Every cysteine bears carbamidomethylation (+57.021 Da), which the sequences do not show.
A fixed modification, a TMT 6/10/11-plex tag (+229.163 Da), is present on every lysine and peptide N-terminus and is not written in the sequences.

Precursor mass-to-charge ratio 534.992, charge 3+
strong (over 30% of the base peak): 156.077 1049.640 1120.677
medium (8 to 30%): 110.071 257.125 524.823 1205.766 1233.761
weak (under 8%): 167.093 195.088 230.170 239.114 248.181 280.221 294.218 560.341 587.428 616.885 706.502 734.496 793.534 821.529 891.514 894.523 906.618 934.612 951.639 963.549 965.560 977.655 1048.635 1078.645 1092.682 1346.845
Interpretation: KFSLDALITH - confident
Mods: only the fixed ones
Chemical formula: C69[13C]8H125N15[15N]2O19
Matched intensity: 88%
Bonds covered: 9 of 9
Precursor neutral mass: 1601.954 Da
Order taken from the database: none
Peak labels: 156.077 [y1] | 257.125 [y2] | 587.428 [b1] | 294.218 [b1(2+)] | 734.496 [b2] | 821.529 [b3] | 934.612 [b4] | 1049.640 [b5] | 1120.677 [b6] | 1233.761 [b7] | 1346.845 [b8] | 239.114 [y2-H2O] | 706.502 [a2] | 793.534 [a3] | 906.618 [a4] | 1092.682 [a6] | 1205.766 [a7] | 110.071 [H immonium] | 230.170 [cleaved tag]

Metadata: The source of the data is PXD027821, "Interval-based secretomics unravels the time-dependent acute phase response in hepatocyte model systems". The sample was taken from Homo sapiens. The sample: material: secretome (cell culture supernatant). enzyme=trypsin. Acquisition was done on Q Exactive.